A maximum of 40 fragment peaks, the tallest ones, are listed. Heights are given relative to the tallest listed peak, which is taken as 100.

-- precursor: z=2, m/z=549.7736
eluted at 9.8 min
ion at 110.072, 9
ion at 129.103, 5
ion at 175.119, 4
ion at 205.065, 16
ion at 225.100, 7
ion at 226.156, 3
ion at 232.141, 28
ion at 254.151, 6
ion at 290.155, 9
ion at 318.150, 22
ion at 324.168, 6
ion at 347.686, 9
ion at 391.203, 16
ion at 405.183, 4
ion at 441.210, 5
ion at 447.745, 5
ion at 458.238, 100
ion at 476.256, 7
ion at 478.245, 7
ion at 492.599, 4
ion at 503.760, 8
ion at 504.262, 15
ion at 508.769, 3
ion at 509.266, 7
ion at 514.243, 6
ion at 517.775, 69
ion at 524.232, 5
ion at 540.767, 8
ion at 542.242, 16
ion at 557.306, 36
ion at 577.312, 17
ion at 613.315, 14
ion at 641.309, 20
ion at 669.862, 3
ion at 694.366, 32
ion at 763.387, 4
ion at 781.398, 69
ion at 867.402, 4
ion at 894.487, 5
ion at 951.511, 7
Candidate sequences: {"M[+15.9949]GISHVPEGR": "almost certain, 99%"}
Chemical formula: C45H75N15O15S | Mass error: +3.5 ppm | Bond coverage: 8 of 9 | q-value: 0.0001 | Precursor neutral mass: 1097.533 Da
Labelled peaks:
458.24,y4
781.40,y7
517.78,parent-CH4SO++
557.31,y5
694.37,y6
232.14,y2
318.15,b3
641.31,b6
577.31,b6-CH4SO
391.20,y7++
542.24,b5
205.07,b2
613.32,a6
110.07,imm. H
347.69,y6++
290.16,a3
540.77,parent-H2O++
476.26,y9++
478.25,b5-CH4SO
225.10,int SH
951.51,y9
254.15,b3-CH4SO
324.17,int SHV
514.24,a5
524.23,b5-H2O
447.75,y8++
894.49,y8
441.21,y4-NH3
405.18,b4
175.12,y1
763.39,y7-H2O
867.40,b8

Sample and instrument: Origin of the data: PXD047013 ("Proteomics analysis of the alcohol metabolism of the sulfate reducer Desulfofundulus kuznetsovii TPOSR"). Sample source (organism): Desulfofundulus sp. TPOSR. Conditions of this sample: strain: TPOSR (DSM 110707); genome: GCF_011393055.1; material: cells; treatment: lactate (20 mM) as electron donor; time: mid-exponential phase. Cleaved with trypsin. These are HCD spectra acquired on Orbitrap Exploris 480.